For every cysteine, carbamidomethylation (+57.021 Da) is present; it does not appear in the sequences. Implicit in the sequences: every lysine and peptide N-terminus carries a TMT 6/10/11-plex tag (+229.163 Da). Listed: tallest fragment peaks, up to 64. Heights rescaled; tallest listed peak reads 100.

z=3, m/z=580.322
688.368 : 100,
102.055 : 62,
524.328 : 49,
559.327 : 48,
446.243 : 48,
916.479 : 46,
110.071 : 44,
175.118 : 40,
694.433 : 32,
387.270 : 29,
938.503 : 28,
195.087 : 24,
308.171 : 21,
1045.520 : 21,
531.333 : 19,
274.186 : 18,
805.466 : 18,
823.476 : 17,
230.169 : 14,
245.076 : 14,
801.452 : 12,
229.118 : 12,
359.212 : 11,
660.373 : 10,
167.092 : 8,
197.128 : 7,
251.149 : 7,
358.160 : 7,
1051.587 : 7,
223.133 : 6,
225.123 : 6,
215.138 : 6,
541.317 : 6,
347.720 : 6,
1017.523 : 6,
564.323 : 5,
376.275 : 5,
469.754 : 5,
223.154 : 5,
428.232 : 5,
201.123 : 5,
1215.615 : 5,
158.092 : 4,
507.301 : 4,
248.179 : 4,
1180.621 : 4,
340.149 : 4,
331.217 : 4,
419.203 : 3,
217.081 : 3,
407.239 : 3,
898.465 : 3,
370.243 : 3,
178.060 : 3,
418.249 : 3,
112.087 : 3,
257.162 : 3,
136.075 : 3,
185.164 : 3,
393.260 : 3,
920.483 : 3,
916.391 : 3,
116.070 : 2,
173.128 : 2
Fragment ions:
y1: 175.118
y2: 274.186
y3: 387.270
y4: 524.328
y6: 694.433
y6²⁺: 347.720
y7: 823.476
y8: 938.503
y8²⁺: 469.754
y9: 1051.587
y10: 1180.621
b1: 359.212
b2: 446.243
b3: 559.327
b4: 688.368
b5: 801.452
b6: 916.479
b7: 1045.520
b9: 1215.615
y1-NH3: 158.092
y2-NH3: 257.162
y3-NH3: 370.243
y4-NH3: 507.301
y5-NH3: 564.323
y7-H2O: 805.466
y8-H2O: 920.483
b2-H2O: 428.232
b3-H2O: 541.317
b6-H2O: 898.465
a1: 331.217
a2: 418.249
a3: 531.333
a4: 660.373
a7: 1017.523
int. GH-CO: 167.092
int. SI-CO: 173.128
int. GH: 195.087
int. SI: 201.123
int. DE-CO: 217.081
int. HI-CO: 223.154
int. LD: 229.118
int. DE: 245.076
int. HI: 251.149
int. LGH: 308.171
int. ELD-H2O: 340.149
int. ELD: 358.160
int. GHIV: 407.239
imm E: 102.055
imm H: 110.071
imm R-NH3: 112.087
whole tag: 230.169
Suggested sequence: ESIELDELGHIVR (confidence 99%)
Modifications: only the fixed ones; Chemical formula: C73[13C]4H128N19[15N]O25; Theoretical neutral mass: 1737.9464 Da; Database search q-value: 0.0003; Taxon: Nematostella vectensis

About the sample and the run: The biological source of the sample is Nematostella vectensis. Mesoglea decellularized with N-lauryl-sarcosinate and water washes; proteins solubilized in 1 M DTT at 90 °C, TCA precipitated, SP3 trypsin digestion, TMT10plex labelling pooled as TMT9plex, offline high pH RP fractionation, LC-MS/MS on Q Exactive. Conditions of this sample: material: decellularized mesoglea (extracellular matrix). Protease for the digest: trypsin. The data come from Q Exactive.